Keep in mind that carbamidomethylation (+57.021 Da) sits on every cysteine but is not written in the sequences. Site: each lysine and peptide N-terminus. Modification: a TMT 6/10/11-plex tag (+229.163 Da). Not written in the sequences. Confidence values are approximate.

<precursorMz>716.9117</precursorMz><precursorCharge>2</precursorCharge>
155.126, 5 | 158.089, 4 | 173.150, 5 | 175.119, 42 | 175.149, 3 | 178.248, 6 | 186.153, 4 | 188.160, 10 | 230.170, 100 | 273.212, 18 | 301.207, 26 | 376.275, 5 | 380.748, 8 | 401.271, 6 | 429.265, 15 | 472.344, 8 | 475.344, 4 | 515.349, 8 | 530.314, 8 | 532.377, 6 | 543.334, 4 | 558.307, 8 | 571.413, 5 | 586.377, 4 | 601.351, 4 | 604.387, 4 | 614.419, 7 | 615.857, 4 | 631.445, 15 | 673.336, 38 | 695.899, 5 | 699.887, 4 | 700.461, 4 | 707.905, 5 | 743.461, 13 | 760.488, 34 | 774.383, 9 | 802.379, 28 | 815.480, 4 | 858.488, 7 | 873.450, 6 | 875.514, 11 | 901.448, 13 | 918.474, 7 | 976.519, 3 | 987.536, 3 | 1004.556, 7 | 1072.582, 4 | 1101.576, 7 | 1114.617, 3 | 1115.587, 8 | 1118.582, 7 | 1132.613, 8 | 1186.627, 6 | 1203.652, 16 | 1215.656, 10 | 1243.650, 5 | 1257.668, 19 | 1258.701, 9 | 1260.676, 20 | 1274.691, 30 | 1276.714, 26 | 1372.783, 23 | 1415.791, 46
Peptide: AQEDEVKR (99%)
Molecular formula: C55[13C]8H107N15[15N]2O20
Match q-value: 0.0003
Protein: Sec1 family domain-containing protein 1 (SCFD1, Q8WVM8)
Position in protein: 350-357
Taxon: Homo sapiens
Residues whose order the peaks leave open: none
Peak labels: {"175.119": "y1", "230.170": "tag ion", "273.212": "a1", "301.207": "b1", "380.748": "y4^2+", "401.271": "a2", "429.265": "b2", "515.349": "y2-NH3", "530.314": "a3", "532.377": "y2", "558.307": "b3", "586.377": "EVK internal", "614.419": "y3-NH3", "631.445": "y3", "673.336": "b4", "707.905": "p-H2O^2+", "743.461": "y4-NH3", "760.488": "y4", "774.383": "a5", "802.379": "b5", "858.488": "y5-NH3", "873.450": "a6", "875.514": "y5", "901.448": "b6", "987.536": "y6-NH3", "1004.556": "y6", "1115.587": "y7-NH3", "1132.613": "y7", "1258.701": "b7"}

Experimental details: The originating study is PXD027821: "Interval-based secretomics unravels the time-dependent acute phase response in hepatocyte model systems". The biological source of the sample is Homo sapiens. Experimental condition: material: secretome (cell culture supernatant). Digestion was done with trypsin. Data were collected on Q Exactive.